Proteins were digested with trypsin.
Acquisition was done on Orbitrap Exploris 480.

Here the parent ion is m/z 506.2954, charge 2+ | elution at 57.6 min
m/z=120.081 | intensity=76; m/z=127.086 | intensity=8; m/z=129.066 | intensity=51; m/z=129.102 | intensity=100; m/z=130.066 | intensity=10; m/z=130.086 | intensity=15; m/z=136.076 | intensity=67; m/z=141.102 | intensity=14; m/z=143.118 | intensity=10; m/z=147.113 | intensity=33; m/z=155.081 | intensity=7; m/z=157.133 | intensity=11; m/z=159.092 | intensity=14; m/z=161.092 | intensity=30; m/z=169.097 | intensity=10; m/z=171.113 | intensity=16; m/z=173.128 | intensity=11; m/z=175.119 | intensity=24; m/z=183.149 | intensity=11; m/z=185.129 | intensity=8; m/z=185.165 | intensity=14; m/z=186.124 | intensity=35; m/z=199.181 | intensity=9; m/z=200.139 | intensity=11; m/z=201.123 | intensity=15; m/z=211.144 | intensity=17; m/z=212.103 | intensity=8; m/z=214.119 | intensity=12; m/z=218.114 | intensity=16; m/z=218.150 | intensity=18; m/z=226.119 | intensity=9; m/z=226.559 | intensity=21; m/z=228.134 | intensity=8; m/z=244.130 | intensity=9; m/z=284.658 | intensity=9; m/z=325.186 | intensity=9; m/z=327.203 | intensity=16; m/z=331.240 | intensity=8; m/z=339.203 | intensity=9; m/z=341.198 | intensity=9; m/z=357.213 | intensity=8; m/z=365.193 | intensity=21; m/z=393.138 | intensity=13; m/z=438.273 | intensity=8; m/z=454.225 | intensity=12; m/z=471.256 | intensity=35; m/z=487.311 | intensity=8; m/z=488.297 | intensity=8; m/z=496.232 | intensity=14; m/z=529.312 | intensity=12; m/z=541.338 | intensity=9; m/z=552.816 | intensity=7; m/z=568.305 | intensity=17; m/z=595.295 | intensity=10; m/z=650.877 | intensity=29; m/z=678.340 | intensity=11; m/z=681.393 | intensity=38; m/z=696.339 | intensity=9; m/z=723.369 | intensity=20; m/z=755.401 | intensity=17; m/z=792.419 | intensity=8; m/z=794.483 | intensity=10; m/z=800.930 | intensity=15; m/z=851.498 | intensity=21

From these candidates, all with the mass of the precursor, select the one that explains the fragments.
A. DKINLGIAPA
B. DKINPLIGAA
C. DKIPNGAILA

The answer is DKINPLIGAA, option B. Count of matched b and y ions: 4 for A, 12 for B and 4 for C.

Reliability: almost certain
Annotation:
681.393	b6
471.256	b4
161.092	y2
851.498	b8
568.305	b5
218.114	y3
454.225	b4-NH3
794.483	b7
325.186	int(INP)
244.130	b2
226.119	b2-H2O
284.658	b5++
341.198	b6++
339.203	b3-H2O
541.338	y6
357.213	b3
438.273	int(INPL)